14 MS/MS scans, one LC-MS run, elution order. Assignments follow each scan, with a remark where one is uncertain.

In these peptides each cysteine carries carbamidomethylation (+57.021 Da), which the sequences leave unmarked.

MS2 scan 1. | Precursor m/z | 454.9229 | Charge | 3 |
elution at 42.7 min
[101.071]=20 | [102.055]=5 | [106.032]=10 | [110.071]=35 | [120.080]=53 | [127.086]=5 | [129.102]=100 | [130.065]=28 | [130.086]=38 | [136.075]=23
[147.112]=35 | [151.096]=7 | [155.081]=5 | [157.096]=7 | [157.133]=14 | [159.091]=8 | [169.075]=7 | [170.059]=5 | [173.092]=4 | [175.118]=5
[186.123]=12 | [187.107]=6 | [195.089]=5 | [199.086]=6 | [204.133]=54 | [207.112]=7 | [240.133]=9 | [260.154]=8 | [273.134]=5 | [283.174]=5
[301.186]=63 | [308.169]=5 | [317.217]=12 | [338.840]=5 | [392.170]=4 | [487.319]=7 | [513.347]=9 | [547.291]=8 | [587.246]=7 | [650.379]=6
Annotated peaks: 147.112 (y1) | 204.133 (y2) | 317.217 (y3) | 487.319 (y5) | 650.379 (y6) | 129.102 (y1-H2O) | 130.086 (y1-NH3) | 186.123 (y2-H2O) | 187.107 (y2-NH3) | 240.133 (b2-H2O) | 547.291 (b5-H2O) | 102.055 (a1) | 195.089 (internal GH) | 308.169 (internal LGH) | 110.071 (imm(H)) | 120.080 (imm(F)) | 136.075 (imm(Y))
Peptide matches: {"EKLGHFYAVLGK via the M+1 peak": 0.90}

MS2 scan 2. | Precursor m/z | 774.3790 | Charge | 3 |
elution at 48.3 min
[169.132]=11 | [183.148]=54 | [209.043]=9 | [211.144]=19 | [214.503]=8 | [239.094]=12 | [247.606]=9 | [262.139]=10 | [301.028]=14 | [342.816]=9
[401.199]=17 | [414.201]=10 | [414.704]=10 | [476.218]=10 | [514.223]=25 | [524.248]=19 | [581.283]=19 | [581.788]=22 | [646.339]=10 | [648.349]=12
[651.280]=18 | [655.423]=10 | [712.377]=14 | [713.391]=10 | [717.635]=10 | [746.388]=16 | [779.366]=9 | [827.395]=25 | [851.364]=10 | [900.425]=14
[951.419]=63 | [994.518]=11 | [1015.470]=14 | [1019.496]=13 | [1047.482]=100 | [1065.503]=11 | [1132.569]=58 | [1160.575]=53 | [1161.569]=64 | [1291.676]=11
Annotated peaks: 262.139 (y2) | 514.223 (y4) | 651.280 (y5) | 951.419 (y8) | 476.218 (y8 2+) | 1161.569 (y10) | 581.283 (y10 2+) | 712.377 (b6) | 827.395 (b7) | 414.201 (b7 2+) | 1047.482 (b9) | 524.248 (b9 2+) | 1160.575 (b10) | 1019.496 (a9) | 1132.569 (a10) | 183.148 (internal IP-CO) | 211.144 (internal IP) | 414.704 (b7 2+ M+1) | 581.788 (y10 2+ M+1)
Peptide matches: {"PFVRPDDYGIPITAQHHDDK": 0.90}

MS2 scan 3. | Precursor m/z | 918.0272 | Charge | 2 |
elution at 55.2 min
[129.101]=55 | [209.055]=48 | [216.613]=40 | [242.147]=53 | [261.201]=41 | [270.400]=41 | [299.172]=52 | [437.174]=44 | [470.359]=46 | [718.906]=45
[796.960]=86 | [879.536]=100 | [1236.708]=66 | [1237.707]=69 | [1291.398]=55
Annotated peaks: 879.536 (y7) | 1236.708 (y10) | 718.906 (y12 2+) | 796.960 (y14 2+) | 242.147 (b2) | 299.172 (b3) | 1237.707 (y10 M+1)
Peptide matches: {"LQGVSINDKHIEIIVR via the M+1 peak": 0.90}

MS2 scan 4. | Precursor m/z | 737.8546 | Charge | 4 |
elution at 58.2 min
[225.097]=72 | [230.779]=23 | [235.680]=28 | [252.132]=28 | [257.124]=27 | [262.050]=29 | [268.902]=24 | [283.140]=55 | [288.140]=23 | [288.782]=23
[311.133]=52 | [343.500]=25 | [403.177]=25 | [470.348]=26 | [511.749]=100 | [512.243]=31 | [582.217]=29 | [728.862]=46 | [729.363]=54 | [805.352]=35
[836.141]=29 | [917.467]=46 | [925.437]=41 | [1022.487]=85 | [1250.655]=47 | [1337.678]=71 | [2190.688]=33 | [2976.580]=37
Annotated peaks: 925.437 (y8) | 1022.487 (y9) | 511.749 (y9 2+) | 257.124 (b3) | 311.133 (b4-NH3) | 283.140 (internal ANP)
Peptide matches: {"QGAAFANPCFTQIHPTAIPPTEDHQAK via the M+1 peak": 0.40, "QGAAFAN[Deamidated]PCFTQIHPTAIPPTEDHQAK": 0.15}
Deamidation and a 13C precursor both add about 1 Da.

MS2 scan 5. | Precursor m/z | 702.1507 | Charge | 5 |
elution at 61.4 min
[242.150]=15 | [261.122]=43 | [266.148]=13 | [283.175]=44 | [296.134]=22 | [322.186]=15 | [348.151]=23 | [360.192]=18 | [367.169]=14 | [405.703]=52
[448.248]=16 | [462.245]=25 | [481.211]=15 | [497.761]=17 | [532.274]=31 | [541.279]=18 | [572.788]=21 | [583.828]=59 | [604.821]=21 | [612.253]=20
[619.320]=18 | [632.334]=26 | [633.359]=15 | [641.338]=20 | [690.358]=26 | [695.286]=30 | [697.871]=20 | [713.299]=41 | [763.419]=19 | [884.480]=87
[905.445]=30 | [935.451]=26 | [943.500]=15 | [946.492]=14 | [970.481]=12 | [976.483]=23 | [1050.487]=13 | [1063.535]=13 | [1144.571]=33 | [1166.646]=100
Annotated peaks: 619.320 (y5) | 690.358 (y6) | 905.445 (y9) | 976.483 (y10) | 1144.571 (y12) | 572.788 (y12 2+) | 296.134 (b3) | 367.169 (b4) | 481.211 (b6) | 612.253 (b7) | 713.299 (b8) | 695.286 (b8-H2O) | 348.151 (b8-H2O 2+) | 266.148 (internal PPA)
Peptide matches: {"SHAAGGMTPPAALTPSHAPSVPAPSAPAAGSAAMNINK via the M+1 peak": 0.90}

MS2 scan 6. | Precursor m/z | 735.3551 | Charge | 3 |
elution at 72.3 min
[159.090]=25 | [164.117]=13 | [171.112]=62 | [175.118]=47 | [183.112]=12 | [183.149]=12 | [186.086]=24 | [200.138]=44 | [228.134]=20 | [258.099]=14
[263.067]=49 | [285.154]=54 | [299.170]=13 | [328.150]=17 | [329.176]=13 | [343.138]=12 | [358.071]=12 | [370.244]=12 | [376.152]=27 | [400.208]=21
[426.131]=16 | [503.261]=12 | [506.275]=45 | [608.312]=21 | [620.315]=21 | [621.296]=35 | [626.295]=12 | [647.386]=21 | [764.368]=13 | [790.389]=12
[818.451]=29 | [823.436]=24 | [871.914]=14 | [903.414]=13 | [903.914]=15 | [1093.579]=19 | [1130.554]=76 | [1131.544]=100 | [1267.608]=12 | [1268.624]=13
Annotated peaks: 175.118 (y1) | 506.275 (y4) | 620.315 (y5) | 1130.554 (y10) | 1267.608 (y11) | 764.368 (y13 2+) | 903.414 (y15 2+) | 171.112 (b2) | 285.154 (b3) | 299.170 (internal ANL) | 376.152 (internal DM[Oxidation]I) | 426.131 (internal YDM[Oxidation]) | 903.914 (y15 2+ M+1)
Peptide matches: {"VANLYDM[Oxidation]IHPNALDNMTVR via the M+1 peak": 0.80}

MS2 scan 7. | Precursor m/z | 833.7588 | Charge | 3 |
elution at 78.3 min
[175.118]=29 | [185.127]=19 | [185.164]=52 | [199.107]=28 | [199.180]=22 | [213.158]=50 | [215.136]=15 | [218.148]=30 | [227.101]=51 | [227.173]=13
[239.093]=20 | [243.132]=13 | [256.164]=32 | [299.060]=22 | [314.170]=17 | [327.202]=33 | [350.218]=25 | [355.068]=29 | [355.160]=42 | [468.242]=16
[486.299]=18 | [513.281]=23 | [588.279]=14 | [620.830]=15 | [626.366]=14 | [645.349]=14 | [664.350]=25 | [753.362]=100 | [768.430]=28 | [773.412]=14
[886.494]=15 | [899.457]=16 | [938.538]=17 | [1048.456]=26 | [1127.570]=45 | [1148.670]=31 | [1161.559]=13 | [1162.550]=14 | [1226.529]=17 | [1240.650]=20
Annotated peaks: 218.148 (y2) | 645.349 (y6) | 773.412 (y7) | 886.494 (y8) | 1240.650 (y11) | 620.830 (y11 2+) | 213.158 (b2) | 350.218 (b3) | 513.281 (b4) | 626.366 (b5) | 899.457 (b8) | 1127.570 (b10) | 185.164 (a2) | 355.160 (internal PEQ) | 468.242 (internal PEQL)
Peptide matches: {"VLHYIADSLDMPEQLQEQAVAK via the M+1 peak": 0.99}

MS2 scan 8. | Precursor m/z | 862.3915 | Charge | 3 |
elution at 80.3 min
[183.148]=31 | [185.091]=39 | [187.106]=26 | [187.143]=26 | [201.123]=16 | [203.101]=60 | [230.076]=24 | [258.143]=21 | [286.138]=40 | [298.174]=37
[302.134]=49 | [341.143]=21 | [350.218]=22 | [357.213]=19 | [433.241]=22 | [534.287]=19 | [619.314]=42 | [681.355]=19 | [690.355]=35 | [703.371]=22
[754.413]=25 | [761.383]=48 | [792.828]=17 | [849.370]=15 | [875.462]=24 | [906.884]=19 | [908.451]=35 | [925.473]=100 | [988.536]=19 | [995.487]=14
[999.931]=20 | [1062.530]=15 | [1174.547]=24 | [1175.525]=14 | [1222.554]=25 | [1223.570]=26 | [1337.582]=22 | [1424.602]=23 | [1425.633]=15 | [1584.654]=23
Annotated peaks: 433.241 (y4) | 534.287 (y5) | 681.355 (y6) | 925.473 (y8) | 1062.530 (y9) | 1222.554 (y10) | 1337.582 (y11) | 1424.602 (y12) | 1584.654 (y13) | 792.828 (y13 2+) | 849.370 (y14 2+) | 906.884 (y15 2+) | 999.931 (y17 2+) | 203.101 (b2) | 258.143 (y2-NH3) | 908.451 (y8-NH3) | 185.091 (b2-H2O) | 298.174 (b3-H2O) | 187.106 (internal VS) | 286.138 (internal IGD) | 302.134 (internal DVS)
Peptide matches: {"TTIGDVSVDICSN[Deamidated]CHPFFTGTQK": 0.99}

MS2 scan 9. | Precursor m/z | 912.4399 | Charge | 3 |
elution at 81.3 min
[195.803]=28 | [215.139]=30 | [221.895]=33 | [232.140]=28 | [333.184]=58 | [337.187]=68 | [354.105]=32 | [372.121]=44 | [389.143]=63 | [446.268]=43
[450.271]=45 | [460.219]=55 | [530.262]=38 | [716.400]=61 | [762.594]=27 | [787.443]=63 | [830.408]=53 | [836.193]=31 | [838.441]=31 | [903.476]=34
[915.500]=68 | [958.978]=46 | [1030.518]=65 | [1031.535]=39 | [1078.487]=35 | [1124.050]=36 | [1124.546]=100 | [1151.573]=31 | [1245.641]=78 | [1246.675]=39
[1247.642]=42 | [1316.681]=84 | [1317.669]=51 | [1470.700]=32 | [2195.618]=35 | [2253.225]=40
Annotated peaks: 232.140 (y2) | 333.184 (y3) | 446.268 (y4) | 716.400 (y7) | 787.443 (y8) | 915.500 (y9) | 1030.518 (y10) | 1245.641 (y12) | 1316.681 (y13) | 830.408 (y16 2+) | 958.978 (y19 2+) | 1124.050 (y22 2+) | 389.143 (b3) | 215.139 (internal IT) | 1124.546 (y22 2+ M+1)
Peptide matches: {"WSDVGSWGSLDEVASKDQAGNVITGR via the M+1 peak": 0.99}

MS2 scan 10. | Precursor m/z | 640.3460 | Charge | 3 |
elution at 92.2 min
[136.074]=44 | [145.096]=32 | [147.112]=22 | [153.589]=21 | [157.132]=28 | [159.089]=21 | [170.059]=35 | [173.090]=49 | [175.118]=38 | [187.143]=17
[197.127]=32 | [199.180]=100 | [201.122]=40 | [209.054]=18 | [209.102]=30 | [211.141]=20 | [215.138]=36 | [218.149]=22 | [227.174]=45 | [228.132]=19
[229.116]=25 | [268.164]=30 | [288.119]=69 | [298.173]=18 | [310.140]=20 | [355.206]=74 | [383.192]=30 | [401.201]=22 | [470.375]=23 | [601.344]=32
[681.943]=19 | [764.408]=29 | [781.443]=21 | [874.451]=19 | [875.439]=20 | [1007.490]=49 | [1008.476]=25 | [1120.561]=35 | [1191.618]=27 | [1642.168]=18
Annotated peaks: 147.112 (y1) | 218.149 (y2) | 355.206 (y3) | 601.344 (y5) | 764.408 (y6) | 1007.490 (y8) | 1191.618 (y10) | 227.174 (b2) | 201.122 (y2-NH3) | 875.439 (y7-NH3) | 781.443 (b8-H2O) | 199.180 (a2) | 145.096 (internal TA-CO) | 173.090 (internal TA) | 187.143 (internal LT-CO) | 197.127 (internal LT-H2O) | 209.102 (internal HA) | 215.138 (internal LT) | 229.116 (internal DL) | 288.119 (internal TAD) | 401.201 (internal LTAD) | 136.074 (imm(Y))
Peptide matches: {"ILTADLTAIN[Deamidated]QYFVHAK": 0.95}

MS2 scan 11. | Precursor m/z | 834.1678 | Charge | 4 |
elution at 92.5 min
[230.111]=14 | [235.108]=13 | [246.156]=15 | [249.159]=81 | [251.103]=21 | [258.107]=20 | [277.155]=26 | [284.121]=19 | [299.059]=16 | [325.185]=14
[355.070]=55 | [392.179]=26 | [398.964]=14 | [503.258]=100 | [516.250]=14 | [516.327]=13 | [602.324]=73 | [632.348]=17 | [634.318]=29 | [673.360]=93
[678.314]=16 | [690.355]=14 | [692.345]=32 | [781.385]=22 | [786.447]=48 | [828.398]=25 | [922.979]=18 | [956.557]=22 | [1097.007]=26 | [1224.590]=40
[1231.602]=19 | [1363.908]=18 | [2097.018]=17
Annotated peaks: 246.156 (y2) | 503.258 (y5) | 602.324 (y6) | 673.360 (y7) | 786.447 (y8) | 956.557 (y10) | 277.155 (b2) | 392.179 (b3) | 249.159 (a2) | 258.107 (internal GEA)
Peptide matches: {"YLDFNDTYLAKEPAHPSDNIAAVLAVGEAAR via the M+2 peak": 0.55, "YLDFNDTYLAKEPAHPSDN[Deamidated]IAAVLAVGEAAR via the M+1 peak": 0.20, "YLDFN[Deamidated]DTYLAKEPAHPSDNIAAVLAVGEAAR via the M+1 peak": 0.15}
Deamidation and a 13C precursor both add about 1 Da.

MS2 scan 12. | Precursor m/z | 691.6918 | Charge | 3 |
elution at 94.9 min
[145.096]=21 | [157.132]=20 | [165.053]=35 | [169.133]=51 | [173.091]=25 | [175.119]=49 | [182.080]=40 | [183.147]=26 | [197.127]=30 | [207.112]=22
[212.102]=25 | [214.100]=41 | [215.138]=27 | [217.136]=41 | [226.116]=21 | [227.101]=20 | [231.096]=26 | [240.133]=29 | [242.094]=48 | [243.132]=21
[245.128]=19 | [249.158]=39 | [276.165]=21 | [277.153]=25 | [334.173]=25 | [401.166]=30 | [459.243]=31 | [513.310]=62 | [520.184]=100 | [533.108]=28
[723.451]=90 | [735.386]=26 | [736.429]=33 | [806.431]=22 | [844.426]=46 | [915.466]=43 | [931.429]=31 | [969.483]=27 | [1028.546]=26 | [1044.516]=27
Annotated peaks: 175.119 (y1) | 459.243 (y3) | 931.429 (y7) | 1044.516 (y8) | 844.426 (b8) | 915.466 (b9) | 1028.546 (b10)
Peptide matches: {"RLLGSAMDAIIELDDHFR via the M+1 peak": 0.90}

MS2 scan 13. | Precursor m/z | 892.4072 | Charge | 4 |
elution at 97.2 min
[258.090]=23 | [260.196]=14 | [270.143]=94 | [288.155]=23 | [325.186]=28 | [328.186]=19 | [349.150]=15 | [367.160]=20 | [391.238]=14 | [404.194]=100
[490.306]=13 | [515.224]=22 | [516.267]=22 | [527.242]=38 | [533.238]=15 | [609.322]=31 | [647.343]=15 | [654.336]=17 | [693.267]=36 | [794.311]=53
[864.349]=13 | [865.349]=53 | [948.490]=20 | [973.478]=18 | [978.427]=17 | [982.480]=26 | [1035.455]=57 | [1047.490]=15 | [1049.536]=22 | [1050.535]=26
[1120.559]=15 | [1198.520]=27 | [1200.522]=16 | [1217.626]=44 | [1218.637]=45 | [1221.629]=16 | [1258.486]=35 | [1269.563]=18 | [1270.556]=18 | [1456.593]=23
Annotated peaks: 404.194 (y3) | 533.238 (y4) | 693.267 (y5) | 794.311 (y6) | 865.349 (y7) | 978.427 (y8) | 1035.455 (y9) | 1198.520 (y10) | 1269.563 (y11) | 288.155 (b3) | 516.267 (b5) | 515.224 (y4-H2O) | 270.143 (b3-H2O) | 258.090 (internal PC) | 325.186 (internal PGAV) | 328.186 (internal VLD) | 1270.556 (y11 M+1)
Peptide matches: {"STVLDVSDAN[Deamidated]YKEFTDSPGAVVAYGLATCEPCK via the M+1 peak": 0.75, "STVLDVSDANYKEFTDSPGAVVAYGLATCEPCK via the M+2 peak": 0.15}
Deamidation and a 13C precursor both add about 1 Da.

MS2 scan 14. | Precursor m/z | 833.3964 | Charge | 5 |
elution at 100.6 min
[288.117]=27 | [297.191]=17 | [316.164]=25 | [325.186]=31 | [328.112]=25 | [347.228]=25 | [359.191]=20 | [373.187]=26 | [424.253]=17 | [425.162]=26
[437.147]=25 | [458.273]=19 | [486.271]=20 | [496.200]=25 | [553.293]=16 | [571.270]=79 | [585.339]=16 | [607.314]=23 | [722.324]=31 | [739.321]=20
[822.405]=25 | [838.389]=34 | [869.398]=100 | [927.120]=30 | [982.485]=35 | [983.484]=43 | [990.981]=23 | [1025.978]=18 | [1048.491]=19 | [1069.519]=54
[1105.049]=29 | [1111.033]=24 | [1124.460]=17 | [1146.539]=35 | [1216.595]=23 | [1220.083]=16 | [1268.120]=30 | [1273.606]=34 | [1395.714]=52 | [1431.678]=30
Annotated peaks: 359.191 (y3) | 571.270 (y5) | 990.981 (y17 2+) | 1048.491 (y18 2+) | 1268.120 (y23 2+) | 927.120 (y25 3+) | 288.117 (b3) | 1124.460 (b10) | 739.321 (y7-H2O) | 496.200 (y9-H2O 2+) | 316.164 (internal PFA) | 328.112 (internal DPD) | 373.187 (internal PFAG) | 425.162 (internal PDDP) | 437.147 (internal EFC) | 486.271 (internal PFAGI) | 585.339 (internal PFAGIV)
Peptide matches: {"GTEVTAEFCEFLPFAGIVVN[Deamidated]TRPFKVENHDADPDDPK": 0.35, "GTEVTAEFCEFLPFAGIVVNTRPFKVEN[Deamidated]HDADPDDPK": 0.15}
Too few site-determining ions to place the modification firmly.

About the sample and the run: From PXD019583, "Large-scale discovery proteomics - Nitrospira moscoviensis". The sample was taken from Nitrospira moscoviensis. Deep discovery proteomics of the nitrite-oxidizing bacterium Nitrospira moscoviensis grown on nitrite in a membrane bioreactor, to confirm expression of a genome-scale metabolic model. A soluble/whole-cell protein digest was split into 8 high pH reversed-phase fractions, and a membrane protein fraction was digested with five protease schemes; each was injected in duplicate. For digestion, trypsin was used. Acquisition instrument: Q Exactive.